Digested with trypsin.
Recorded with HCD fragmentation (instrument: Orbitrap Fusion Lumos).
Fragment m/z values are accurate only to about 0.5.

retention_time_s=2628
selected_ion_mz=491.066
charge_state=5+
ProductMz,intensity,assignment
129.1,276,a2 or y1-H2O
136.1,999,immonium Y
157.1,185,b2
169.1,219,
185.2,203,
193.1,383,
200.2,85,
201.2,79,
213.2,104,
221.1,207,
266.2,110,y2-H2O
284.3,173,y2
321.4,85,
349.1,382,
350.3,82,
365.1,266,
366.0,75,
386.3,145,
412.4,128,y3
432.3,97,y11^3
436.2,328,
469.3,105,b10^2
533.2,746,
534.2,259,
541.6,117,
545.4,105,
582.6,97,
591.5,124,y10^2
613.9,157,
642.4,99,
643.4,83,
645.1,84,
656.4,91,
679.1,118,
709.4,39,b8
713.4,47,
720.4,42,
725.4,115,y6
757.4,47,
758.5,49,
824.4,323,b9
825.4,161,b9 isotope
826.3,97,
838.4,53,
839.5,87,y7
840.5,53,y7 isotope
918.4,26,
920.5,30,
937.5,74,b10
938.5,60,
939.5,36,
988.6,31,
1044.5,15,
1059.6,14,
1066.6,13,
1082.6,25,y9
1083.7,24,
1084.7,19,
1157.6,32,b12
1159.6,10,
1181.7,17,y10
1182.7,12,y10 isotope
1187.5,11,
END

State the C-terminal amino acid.
Lysine, i.e. K.

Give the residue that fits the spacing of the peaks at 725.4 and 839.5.
It works out to 114.1, which fits asparagine (N) (residue mass 114.0).

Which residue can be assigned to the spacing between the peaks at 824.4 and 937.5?
Subtraction gives 113.1, which matches the residue mass of leucine or isoleucine (L/I) (113.1).

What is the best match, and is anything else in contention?
VGSHITGGDIYGIVNENSLIKHK
Assignment confidence: very high
Next best: none found

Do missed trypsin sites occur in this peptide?
After K21; 1 in total.

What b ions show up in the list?
b2, b8, b9, b10 and b12.

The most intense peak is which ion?
What appears at m/z 136.1 is immonium Y, namely the immonium ion of tyrosine.

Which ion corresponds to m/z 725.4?
The signal at m/z 725.4 corresponds to y6, namely the last 6 residues (SLIKHK), charge 1+.